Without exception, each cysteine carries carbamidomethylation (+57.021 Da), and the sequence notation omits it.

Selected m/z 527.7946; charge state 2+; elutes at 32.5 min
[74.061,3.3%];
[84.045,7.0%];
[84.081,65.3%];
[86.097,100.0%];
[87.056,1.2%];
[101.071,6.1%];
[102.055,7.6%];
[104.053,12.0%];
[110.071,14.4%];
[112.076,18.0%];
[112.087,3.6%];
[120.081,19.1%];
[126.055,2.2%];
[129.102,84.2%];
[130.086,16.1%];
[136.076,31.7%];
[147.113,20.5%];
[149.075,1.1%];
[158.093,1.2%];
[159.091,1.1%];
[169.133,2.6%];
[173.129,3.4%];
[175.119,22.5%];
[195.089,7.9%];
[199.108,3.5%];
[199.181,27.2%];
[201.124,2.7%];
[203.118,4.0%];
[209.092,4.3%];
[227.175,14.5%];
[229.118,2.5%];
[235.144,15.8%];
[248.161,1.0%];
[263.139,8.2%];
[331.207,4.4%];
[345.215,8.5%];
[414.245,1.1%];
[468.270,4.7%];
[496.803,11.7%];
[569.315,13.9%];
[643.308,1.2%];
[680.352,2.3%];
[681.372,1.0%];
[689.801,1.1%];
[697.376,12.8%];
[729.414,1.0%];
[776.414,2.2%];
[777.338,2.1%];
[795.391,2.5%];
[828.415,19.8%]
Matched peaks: y1 +R at 175.119, y3 +GV at 331.207, y4 +H at 468.270, y5 +T at 569.315, y6 +Q at 697.376, y7 +M at 828.415, b2 +LL at 227.175, y1-NH3 at 158.093, y6-NH3 at 680.352, a2 at 199.181, imm(T) at 74.061, imm(Q-NH3) at 84.045, imm(L/I) at 86.097, imm(Q) at 101.071, imm(M) at 104.053, imm(H) at 110.071, imm(R-NH3) at 112.087
Putative peptide: LLMQTHGVR [firm]
PTMs: none
Calculated monoisotopic mass: 1053.5753 Da
Mass error: -0.7 ppm
Intensity explained: 43%
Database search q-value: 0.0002
Observed mass: 1053.575 Da

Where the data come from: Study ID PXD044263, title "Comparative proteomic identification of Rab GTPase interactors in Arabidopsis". The specimen is from Arabidopsis thaliana. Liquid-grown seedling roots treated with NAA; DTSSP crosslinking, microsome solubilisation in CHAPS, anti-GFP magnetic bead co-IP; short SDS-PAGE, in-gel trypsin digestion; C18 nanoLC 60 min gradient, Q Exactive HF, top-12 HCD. Digestion protease: trypsin.